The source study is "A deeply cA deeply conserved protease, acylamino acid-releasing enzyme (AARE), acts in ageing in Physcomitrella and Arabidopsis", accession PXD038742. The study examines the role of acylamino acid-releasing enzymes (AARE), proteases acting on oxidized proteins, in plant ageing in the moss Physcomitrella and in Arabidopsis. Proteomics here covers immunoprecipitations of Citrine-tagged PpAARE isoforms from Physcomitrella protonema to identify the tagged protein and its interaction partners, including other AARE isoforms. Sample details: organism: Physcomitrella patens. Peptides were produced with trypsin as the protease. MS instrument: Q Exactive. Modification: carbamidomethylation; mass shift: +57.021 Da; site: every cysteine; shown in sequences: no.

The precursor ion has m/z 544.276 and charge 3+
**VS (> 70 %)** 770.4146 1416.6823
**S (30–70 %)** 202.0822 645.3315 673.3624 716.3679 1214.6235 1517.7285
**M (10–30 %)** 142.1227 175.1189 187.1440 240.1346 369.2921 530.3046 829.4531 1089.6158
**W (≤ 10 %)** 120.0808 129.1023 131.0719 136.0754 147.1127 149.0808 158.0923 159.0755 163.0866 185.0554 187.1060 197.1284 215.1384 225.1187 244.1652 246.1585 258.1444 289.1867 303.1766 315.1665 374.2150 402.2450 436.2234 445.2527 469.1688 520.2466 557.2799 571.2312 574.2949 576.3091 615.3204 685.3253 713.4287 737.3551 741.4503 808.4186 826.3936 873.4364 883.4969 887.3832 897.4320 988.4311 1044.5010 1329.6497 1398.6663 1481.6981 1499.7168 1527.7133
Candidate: ITSDGQRDLDQVAGR
Reliability: 0.99
Modifications: none; Matched intensity: 38%; Backbone bonds with an ion: 10 of 14; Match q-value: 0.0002; Residues the ladder does not order: G5-R7, D8-L9, A13-G14
Matched peaks: 158.09: y1-NH3; 175.12: y1; 187.14: a2; 197.13: b2-H2O; 215.14: b2; 303.18: y3; 402.25: y4; 530.30: y5; 645.33: y6; 873.44: y8; 1214.62: y11; 1329.65: y12; 1398.67: y13-H2O; 1416.68: y13; 1499.72: y14-H2O; 1517.73: y14
Probable co-eluting peptide: ASVLAAEAQAR, charge 2, m/z 543.80; its peaks: 159.08: b2; 258.14: b3; 374.22: y3; 445.25: y4; 574.29: y5; 716.37: y7; 829.45: y8